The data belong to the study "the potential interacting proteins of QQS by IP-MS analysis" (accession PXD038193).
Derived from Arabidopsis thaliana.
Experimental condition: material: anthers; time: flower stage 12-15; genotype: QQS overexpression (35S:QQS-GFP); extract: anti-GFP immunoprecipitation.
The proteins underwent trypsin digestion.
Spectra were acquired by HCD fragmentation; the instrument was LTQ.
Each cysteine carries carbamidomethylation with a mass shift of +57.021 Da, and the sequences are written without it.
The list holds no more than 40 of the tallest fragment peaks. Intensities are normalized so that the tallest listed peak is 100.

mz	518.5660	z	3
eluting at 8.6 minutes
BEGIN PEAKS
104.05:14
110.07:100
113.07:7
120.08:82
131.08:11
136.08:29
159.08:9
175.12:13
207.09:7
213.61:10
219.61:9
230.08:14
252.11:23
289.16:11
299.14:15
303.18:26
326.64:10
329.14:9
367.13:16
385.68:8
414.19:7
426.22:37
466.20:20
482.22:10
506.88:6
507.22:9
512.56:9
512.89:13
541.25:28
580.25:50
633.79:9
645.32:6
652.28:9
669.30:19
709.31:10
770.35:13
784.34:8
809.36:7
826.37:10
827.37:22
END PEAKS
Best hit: HNDVNFGTQDHNR - 0.99
Modifications: none
Chemical formula: C63H92N24O23
Theoretical neutral mass: 1552.6767 Da
Precursor mass error: -0.4 ppm
Matched intensity: 77%
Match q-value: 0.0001
Observed mass: 1552.676 Da
Order taken from the database: H1-N2
Labelled peaks: {"110.07": "H immonium", "120.08": "F immonium", "131.08": "internal-GT-CO", "159.08": "internal-GT", "175.12": "y1", "213.61": "y3(2+)", "230.08": "internal-ND", "252.11": "b2", "289.16": "y2", "326.64": "y5-NH3(2+)", "329.14": "internal-NDV", "367.13": "b3", "385.68": "y6(2+)", "414.19": "y7(2+)", "426.22": "y3", "466.20": "b4", "512.56": "prec-H2O(3+)", "512.89": "prec-NH3(3+)", "541.25": "y4", "580.25": "b5", "652.28": "y5-NH3", "669.30": "y5", "770.35": "y6", "784.34": "b7", "809.36": "y7-H2O", "827.37": "y7"}